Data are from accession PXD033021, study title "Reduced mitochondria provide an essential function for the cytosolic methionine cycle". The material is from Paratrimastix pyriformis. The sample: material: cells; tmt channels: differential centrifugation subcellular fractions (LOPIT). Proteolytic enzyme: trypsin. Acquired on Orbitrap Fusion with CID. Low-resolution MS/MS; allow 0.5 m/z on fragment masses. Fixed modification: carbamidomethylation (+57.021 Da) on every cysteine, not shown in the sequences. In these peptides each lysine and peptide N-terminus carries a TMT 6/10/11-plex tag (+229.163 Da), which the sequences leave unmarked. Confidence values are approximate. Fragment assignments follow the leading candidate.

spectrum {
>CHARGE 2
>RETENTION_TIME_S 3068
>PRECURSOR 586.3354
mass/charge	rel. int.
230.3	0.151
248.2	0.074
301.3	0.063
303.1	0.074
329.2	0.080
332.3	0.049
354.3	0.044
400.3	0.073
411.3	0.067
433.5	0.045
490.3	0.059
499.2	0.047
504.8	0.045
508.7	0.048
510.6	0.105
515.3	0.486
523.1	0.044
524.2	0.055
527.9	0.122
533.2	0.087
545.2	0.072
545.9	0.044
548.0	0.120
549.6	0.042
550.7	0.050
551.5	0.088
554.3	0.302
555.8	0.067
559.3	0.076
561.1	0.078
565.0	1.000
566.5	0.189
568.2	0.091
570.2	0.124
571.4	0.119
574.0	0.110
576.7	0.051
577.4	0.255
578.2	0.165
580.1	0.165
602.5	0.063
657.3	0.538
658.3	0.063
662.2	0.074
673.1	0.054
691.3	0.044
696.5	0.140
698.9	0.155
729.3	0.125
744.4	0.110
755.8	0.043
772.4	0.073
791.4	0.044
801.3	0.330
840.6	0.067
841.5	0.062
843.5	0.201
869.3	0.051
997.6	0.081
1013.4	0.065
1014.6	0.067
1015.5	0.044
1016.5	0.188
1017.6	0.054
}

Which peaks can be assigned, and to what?
y5+	499.2
y6+	570.2
y7+	657.3
y8+	772.4
y9+	843.5
b1+	329.2
b2+	400.3
b3+	515.3
b6+	744.4
b7+	801.3
b9+	997.6
y4-NH3+	411.3
a1+	301.3
precursor-H2O++	577.4
y7+ M+1	658.3

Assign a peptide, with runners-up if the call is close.
VADSAAGPVR (confidence 0.99)

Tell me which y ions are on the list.
y5, y6, y7, y8 and y9.

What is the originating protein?
Uncharacterized protein (PAPYR_3301, A0ABQ8USE8), residues 1096 to 1105.

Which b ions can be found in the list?
b1, b2, b3, b6, b7 and b9.

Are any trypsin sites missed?
None present.